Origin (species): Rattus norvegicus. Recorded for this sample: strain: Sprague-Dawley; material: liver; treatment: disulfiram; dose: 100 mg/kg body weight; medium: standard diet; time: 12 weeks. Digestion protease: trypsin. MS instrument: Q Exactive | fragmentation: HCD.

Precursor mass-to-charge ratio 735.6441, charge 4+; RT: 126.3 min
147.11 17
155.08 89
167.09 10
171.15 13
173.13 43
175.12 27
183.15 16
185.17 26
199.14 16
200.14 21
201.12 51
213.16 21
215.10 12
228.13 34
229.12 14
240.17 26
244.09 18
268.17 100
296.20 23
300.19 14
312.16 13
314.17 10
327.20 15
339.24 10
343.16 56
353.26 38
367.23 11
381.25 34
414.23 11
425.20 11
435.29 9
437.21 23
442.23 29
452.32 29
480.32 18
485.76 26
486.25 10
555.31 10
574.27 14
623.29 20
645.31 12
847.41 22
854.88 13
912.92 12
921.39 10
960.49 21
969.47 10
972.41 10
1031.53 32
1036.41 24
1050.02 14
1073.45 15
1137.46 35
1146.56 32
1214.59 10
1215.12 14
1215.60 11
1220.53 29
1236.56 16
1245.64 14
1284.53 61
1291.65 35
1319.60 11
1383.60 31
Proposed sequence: ISIVVETVYTHVLH[+57.0215]PYPTQITQSEK (doubtful, 20%) or ISIVVETVYTH[+57.0215]VLHPYPTQITQSEK (doubtful, 20%) or other (tentative, 60%)
The peaks do not settle the modification site.
Ion assignments, assuming the first: 147.11: y1, 173.13: a2, 201.12: b2, 296.20: b3-18, 574.27: y5-18, 1031.53: y9, 1050.02: y17^2, 1214.59: y20^2, 1291.65: y11